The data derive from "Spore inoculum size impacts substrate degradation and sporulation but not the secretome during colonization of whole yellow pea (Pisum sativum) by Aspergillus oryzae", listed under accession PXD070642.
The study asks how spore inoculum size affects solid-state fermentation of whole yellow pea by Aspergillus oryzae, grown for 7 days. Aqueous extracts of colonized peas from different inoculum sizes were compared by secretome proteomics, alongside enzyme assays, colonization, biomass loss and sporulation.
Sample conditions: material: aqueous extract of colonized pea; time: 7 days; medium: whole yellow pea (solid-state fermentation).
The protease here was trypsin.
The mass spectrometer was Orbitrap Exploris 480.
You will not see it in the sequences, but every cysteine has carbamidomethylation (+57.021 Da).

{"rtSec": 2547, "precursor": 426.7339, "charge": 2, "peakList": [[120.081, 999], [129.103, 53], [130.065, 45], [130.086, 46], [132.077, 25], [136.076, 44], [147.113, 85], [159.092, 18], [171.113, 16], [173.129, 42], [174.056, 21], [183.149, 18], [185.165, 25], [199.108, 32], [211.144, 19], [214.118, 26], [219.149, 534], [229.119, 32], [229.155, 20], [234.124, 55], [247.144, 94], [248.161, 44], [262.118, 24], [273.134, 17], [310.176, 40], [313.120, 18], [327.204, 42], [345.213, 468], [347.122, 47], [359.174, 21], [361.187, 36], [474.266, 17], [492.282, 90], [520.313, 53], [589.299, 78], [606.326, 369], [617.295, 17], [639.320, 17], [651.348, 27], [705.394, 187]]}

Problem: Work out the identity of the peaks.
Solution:
147.113,y_1
248.161,y_2
345.213,y_3
492.282,y_4
606.326,y_5
705.394,y_6
247.144,b_2
361.187,b_3
129.103,y_1-H2O
130.086,y_1-NH3
327.204,y_3-H2O
589.299,y_5-NH3
219.149,a_2
171.113,internal-PT-CO
199.108,internal-PT
214.118,internal-VN
234.124,internal-NF-CO
262.118,internal-NF
359.174,internal-NFP
120.081,imm F

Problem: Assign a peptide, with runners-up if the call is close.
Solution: FVNFPTK
Confidence: 99%
Runners-up: -

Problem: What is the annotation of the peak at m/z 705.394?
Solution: m/z 705.394, ion y_6, the last 6 residues (VNFPTK), charge 1+.

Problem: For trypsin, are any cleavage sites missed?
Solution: Missed cleavages: none.

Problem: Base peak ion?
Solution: Identity of m/z 120.081: imm F - the immonium ion of phenylalanine.

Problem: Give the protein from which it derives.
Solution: DNA, SC005 (AO090005000386, Q2USK9, Aspergillus oryzae), residues 58 to 64.